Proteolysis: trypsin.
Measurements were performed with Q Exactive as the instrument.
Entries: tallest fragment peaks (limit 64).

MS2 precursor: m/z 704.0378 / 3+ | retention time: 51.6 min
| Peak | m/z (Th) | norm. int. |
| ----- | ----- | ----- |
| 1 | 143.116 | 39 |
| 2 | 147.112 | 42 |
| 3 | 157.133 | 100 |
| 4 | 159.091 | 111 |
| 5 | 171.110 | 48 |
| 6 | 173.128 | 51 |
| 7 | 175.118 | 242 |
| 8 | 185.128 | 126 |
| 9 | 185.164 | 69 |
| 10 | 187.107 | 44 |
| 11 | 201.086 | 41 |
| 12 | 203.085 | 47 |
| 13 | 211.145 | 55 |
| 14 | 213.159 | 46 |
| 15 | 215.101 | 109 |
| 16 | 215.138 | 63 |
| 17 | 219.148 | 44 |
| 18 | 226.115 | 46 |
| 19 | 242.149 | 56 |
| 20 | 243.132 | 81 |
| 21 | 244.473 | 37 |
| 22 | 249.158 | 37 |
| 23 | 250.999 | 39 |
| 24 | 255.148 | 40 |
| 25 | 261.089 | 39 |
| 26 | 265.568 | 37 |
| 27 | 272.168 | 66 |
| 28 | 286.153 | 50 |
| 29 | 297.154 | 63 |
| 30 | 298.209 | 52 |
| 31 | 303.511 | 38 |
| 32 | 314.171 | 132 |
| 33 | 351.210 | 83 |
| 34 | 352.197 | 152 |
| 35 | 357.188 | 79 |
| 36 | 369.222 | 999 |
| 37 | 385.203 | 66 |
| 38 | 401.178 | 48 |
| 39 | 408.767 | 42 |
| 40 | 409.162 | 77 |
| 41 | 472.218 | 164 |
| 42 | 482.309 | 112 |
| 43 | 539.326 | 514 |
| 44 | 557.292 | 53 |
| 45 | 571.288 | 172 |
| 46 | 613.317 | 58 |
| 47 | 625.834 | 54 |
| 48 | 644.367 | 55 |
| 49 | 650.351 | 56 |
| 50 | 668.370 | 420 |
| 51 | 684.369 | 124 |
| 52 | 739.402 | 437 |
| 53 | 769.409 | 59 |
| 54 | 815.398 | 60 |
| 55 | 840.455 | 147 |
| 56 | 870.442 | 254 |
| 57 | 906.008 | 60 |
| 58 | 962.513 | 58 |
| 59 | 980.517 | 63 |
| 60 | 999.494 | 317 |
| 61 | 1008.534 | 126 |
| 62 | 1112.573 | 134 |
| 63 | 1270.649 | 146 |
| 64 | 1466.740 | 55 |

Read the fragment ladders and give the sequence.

At charge 3+, a precursor m/z of 704.0378 gives a neutral mass of 2109.092 Da.

The y series goes from the C-terminus, and its starting value is water plus a proton (19.018):
y1 175.118: +156.100 = R
y2 272.168: +97.050 = P
y3 369.222: +97.054 = P
y4 482.309: +113.087 = L/I
y5 539.326: +57.017 = G
y6 668.370: +129.044 = E
y7 739.402: +71.032 = A
y8 870.442: +131.040 = M
y9 999.494: +129.052 = E
y10 1112.573: +113.079 = L/I
y12 1270.649: +158.076 = a gap that fits A + S, or G + T (order open)
Going from the last y ion to the whole peptide (MH+): 839.45 = residues not identified by this step

Beginning at a proton (1.007), read the b ions from the N-terminus:
b2 215.101: +214.094 = a gap that fits D + V (order open)
b3 314.171: +99.070 = V
b5 571.288: +257.117 = a gap that fits A + W, or E + Q (order open)
b6 684.369: +113.081 = L/I
b? 840.455: +156.086 = a gap that fits R, or G + V (order open)

The steps fix (214.094 Da)V(257.117 Da)L(156.086 Da)(158.076 Da)LEMAEGLPPR, where a mass stands for residues that they leave open. Each L may be isoleucine.

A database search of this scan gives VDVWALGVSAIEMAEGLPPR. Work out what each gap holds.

214.094 = VD (calculated 214.095)
257.117 = WA (calculated 257.116)
156.086 = GV (calculated 156.090)
158.076 = SA (calculated 158.069)
Peptide mass: 2109.093 Da (calculated).

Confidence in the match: 99%
Assigned peaks: {"175.118": "y1", "272.168": "y2", "369.222": "y3", "482.309": "y4", "539.326": "y5", "668.370": "y6", "739.402": "y7", "870.442": "y8", "999.494": "y9", "1112.573": "y10", "1270.649": "y12", "215.101": "b2", "314.171": "b3", "571.288": "b5", "684.369": "b6", "840.455": "b8", "255.148": "y2-NH3", "351.210": "y3-H2O", "352.197": "y3-NH3", "650.351": "y6-H2O", "980.517": "b10-H2O", "187.107": "a2", "143.116": "internal-LG-CO", "157.133": "internal-AL-CO", "171.110": "internal-LG", "185.128": "internal-AL", "201.086": "internal-AE", "203.085": "internal-MA", "215.138": "internal-IE-CO", "242.149": "internal-ALG", "243.132": "internal-IE", "261.089": "internal-EM", "286.153": "internal-VW", "357.188": "internal-VWA", "401.178": "internal-DVW", "472.218": "internal-DVWA", "159.091": "immonium W"}